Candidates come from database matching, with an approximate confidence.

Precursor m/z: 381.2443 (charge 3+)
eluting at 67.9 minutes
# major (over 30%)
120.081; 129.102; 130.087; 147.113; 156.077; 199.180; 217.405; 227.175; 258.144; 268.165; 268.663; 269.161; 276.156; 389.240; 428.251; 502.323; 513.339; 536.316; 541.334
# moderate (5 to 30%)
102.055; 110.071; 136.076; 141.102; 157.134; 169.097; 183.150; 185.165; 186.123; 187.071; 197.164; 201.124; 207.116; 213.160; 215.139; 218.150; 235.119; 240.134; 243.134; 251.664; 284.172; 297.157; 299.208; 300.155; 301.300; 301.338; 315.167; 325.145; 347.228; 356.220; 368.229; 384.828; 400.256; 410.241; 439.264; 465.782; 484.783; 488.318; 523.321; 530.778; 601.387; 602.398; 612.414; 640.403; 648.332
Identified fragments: 102.055 is E immonium | 129.102 is y1-H2O | 130.087 is y1-NH3 | 147.113 is y1 | 169.097 is b2-NH3 | 185.165 is internal LV-CO | 186.123 is b2 | 187.071 is internal GE | 199.180 is internal LL-CO | 213.160 is internal LV | 215.139 is internal EL-CO | 227.175 is internal LL | 243.134 is internal EL | 251.664 is y4++ | 258.144 is y2-H2O | 276.156 is y2 | 297.157 is b3-H2O | 300.155 is internal GEL | 315.167 is b3 | 356.220 is internal ELL | 389.240 is y3 | 400.256 is a4 | 410.241 is b4-H2O | 428.251 is b4 | 502.323 is y4 | 513.339 is a5 | 523.321 is b5-H2O | 541.334 is b5 | 601.387 is y5 | 640.403 is b6
Possible peptides: {"KGELLVIIEK": "99%"}
Elemental formula: C53H96N12O15
Explained intensity: 64%
Bonds covered: 8 of 9
From protein: Crk-like protein (Crkl, P47941)
Protein's organism: Mus musculus
Precursor neutral mass: 1140.711 Da

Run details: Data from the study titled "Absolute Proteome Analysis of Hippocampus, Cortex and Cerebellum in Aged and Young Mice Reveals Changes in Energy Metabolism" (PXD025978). The sample derives from Mus musculus. Conditions of this sample: strain: C57BL/10J; extract: SDS lysate, MED FASP LysC and trypsin digest. Proteins were digested with trypsin. Note that the data were acquired on Q Exactive HF with HCD fragmentation.